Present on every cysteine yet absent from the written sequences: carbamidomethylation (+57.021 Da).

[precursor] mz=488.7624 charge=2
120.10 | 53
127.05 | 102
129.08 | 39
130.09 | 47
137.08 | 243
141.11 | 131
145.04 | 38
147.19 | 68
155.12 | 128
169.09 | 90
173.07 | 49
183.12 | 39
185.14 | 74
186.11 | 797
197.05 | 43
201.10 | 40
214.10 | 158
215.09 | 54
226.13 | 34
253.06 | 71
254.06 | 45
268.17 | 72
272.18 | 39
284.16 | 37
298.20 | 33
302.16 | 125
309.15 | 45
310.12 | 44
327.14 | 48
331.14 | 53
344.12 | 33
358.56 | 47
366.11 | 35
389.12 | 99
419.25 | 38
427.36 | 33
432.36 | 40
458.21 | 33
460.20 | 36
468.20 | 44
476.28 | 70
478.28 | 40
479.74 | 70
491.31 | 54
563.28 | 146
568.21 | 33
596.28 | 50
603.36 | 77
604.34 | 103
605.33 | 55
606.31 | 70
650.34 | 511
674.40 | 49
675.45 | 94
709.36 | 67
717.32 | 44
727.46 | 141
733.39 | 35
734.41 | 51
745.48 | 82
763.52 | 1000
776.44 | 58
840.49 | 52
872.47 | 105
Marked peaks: 155.12 [y1 +K[Label:13C(6)15N(2)]], 302.16 [y2 +F], 389.12 [y3 +S], 476.28 [y4 +S], 563.28 [y5 +S], 650.34 [y6 +S], 763.52 [y7 +I], 214.10 [b2 +NV], 327.14 [b3 +I], 675.45 [b7], 137.08 [y1-H2O], 284.16 [y2-H2O], 458.21 [y4-H2O], 745.48 [y7-H2O], 197.05 [b2-NH3], 309.15 [b3-H2O], 186.11 [a2], 120.10 [immonium F]
Proposed peptides:
- NVISSSSFK[Label:13C(6)15N(2)] (prob. 99%)
Mods: a heavy SILAC label on K9
Intensity explained: 59%
Cleavages seen: 7 of 8
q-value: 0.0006
Protein: COP9 signalosome complex subunit 1 (GPS1, Q13098)
Position in protein: 309-317
Taxon: Homo sapiens
Observed mass: 975.510 Da
Residues the ladder does not order: N1-V2

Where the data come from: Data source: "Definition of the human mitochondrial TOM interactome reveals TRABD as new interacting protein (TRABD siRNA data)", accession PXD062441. The sample was prepared from Homo sapiens. SILAC-labelled HEK293 Flp-In T-REx cells, siRNA knockdown for 72 h, equal lysate amounts mixed, urea lysis, reduction/alkylation, tryptic in-solution digestion; Vanquish Neo UHPLC coupled to Orbitrap Ascend Tribrid. Recorded for this sample: strain: HEK293 Flp-In T-REx; material: whole cell lysate; medium: SILAC DMEM high glucose with 10% dialyzed FBS; time: 72 h after siRNA transfection; silac mix: TRABD siRNA versus non-targeting siRNA. Proteins were cut into peptides with trypsin. Instrument used: Orbitrap Ascend. Fragmentation used: HCD. Fragments were measured at unit resolution, so match them within 0.5 m/z.